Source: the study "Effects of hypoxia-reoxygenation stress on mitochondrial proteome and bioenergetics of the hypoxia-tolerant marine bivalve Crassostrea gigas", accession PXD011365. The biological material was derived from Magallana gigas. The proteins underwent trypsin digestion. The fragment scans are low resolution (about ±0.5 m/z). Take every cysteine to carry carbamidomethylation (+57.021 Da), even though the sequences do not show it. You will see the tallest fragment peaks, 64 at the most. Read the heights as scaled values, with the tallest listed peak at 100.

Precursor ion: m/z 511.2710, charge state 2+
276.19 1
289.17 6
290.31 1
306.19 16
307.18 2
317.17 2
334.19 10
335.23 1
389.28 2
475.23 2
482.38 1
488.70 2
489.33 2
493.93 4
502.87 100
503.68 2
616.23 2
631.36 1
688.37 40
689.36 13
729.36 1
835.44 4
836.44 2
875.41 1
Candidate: WFGELLEK
Certainty: confident
Could also be: none found
Mods: none
Elemental formula: C50H72N10O13
Error: -0.6 ppm
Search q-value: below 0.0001
Observed mass: 1020.527 Da
Fragment matches:
- y2, 276.19
- a2, 306.19
- b2, 334.19
- y3, 389.28
- y6, 688.37
- y6 isotope, 689.36
- y7, 835.44
- y7 isotope, 836.44
- b7, 875.41